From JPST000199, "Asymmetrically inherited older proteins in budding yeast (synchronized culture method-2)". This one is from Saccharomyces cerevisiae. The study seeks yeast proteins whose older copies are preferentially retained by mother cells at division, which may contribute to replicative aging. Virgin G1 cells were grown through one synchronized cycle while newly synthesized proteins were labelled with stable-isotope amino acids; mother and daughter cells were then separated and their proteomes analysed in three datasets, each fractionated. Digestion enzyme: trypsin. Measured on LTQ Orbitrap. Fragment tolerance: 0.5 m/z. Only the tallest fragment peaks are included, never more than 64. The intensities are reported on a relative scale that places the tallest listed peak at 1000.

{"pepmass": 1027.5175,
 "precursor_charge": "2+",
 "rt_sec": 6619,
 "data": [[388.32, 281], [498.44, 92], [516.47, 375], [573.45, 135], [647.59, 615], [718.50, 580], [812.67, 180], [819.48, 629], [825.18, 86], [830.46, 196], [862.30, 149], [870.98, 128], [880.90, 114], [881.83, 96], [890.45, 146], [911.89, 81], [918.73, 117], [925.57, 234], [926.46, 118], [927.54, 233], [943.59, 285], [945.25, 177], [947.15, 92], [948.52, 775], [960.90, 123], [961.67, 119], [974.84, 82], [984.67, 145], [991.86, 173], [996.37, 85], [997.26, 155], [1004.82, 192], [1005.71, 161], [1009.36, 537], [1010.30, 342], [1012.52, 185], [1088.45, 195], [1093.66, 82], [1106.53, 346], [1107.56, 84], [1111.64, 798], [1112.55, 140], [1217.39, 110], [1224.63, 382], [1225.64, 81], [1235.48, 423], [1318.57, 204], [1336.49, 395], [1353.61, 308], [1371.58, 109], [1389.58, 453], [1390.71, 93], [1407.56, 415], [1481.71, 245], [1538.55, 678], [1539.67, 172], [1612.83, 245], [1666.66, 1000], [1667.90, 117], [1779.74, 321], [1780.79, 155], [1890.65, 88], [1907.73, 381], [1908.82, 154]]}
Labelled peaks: y3 +LQK at 388.32 | y4 +Q at 516.47 | y5 +M at 647.59 | y6 +A at 718.50 | y7 +T at 819.48 | y8 +E at 948.52 | y9 +Y at 1111.64 | y10 +L at 1224.63 | y11 +E at 1353.61 | y12 +Q at 1481.71 | y13 +M at 1612.83 | y14++ +Q at 870.98 | y15++ +L at 927.54 | b5 at 573.45 | b7 +QE at 830.46 | b8 +L at 943.59 | b9 +Y at 1106.53 | b10 +E at 1235.48 | b11 +T at 1336.49 | b12 +A at 1407.56 | b13 +M at 1538.55 | b14 +Q at 1666.66 | b15 +L at 1779.74 | b16 +Q at 1907.73 | b8-H2O at 925.57 | b9-H2O at 1088.45 | b11-H2O at 1318.57 | b12-H2O at 1389.58 | b9 isotope at 1107.56 | y9 isotope at 1112.55 | y10 isotope at 1225.64 | b13 isotope at 1539.67 | b15 isotope at 1780.79 | b16 isotope at 1908.82
Call: SLLQMQELYETAMQLQK
Match confidence: 0.99
Modified residues: none | Chemical formula: C89H148N22O29S2 | Share of listed intensity explained: 73% | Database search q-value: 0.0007 | Protein's organism: Saccharomyces cerevisiae | Observed mass: 2053.020 Da | Residues whose order the peaks leave open: S1-L2